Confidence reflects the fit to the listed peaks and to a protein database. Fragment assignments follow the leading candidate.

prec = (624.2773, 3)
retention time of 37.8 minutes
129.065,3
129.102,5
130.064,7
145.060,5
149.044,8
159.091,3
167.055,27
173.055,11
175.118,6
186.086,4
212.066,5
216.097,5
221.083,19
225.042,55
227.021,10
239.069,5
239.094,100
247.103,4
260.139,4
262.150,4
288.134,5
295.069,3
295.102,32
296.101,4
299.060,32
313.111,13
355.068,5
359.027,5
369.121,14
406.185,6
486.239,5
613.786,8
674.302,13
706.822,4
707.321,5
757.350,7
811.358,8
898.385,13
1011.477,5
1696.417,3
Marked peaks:
175.118	y1+ +R
262.150	y2+ +S
486.239	y4+ +SH
674.302	y6+ +GM
811.358	y7+ +H
406.185	y7++
898.385	y8+ +S
1011.477	y9+ +L
613.786	y11++ +TN
706.822	y12++ +W
757.350	y13++ +T
173.055	b2+ +DG
212.066	b3-H2O+
145.060	a2+
159.091	W immonium
707.321	y12++ isotope
Best candidate: DGGQTWTNLSHGMSHSR (0.99)
Modifications: none | Formula: C76H115N27O27S | Calculated mass: 1869.8176 Da | Bond coverage: 11 of 16 | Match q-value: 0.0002 | Protein: Sortilin N-terminal domain-containing protein (NITMOv2_0612, A0A0K2G7W5) | Precursor neutral mass: 1869.810 Da

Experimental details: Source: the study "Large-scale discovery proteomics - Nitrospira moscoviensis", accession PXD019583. The sample derives from Nitrospira moscoviensis. Sample details: run type: fraction series; strain: M-1; genome: NZ_CP011801.1; material: cells; medium: NOB mineral salts medium with nitrite; setting: membrane bioreactor, steady state; extract: soluble protein fraction, high pH reversed-phase fractionated; fraction: high pH fraction 5. Digestion protease: trypsin. These spectra were measured on Q Exactive.